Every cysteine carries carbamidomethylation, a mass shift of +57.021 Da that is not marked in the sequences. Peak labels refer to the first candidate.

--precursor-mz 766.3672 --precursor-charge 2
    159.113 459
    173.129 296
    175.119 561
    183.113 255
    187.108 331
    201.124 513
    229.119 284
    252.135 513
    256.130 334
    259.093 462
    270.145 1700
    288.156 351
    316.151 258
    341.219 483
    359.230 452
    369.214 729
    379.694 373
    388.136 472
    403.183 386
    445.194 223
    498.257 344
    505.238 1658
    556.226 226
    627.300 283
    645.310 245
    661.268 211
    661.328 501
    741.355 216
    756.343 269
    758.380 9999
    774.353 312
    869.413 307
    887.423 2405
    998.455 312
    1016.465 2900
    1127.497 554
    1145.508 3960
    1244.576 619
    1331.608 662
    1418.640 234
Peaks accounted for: 159.113: internal-SV-CO, 173.129: a2, 175.119: y1, 183.113: b2-H2O, 187.108: internal-SV, 201.124: b2, 229.119: internal-VE, 259.093: internal-EE, 270.145: b3-H2O, 288.156: b3, 316.151: internal-SVE, 369.214: b4-H2O, 379.694: y7++, 388.136: internal-EEE, 403.183: internal-SSVE, 445.194: internal-SVEE, 498.257: b5-H2O, 505.238: y4, 627.300: b6-H2O, 645.310: b6, 661.328: y6, 741.355: y7-NH3, 756.343: b7-H2O, 758.380: y7, 774.353: b7, 869.413: y8-H2O, 887.423: y8, 998.455: y9-H2O, 1016.465: y9, 1127.497: y10-H2O, 1145.508: y10, 1244.576: y11, 1331.608: y12, 1418.640: y13
Putative peptide: LSSVEEEPGVSQDR
Estimated confidence: 0.99
Formula: C62H102N18O27
Precursor error: +2.4 ppm
Intensity explained: 94%
Cleavages seen: 10 of 13
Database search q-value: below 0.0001
Order not fixed by the main ion series: G9-V10, S11-D13

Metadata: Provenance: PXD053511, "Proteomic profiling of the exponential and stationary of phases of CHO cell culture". The sample derives from Cricetulus griseus. Digest: trypsin. Fragmentation by HCD; spectra measured on Orbitrap Eclipse.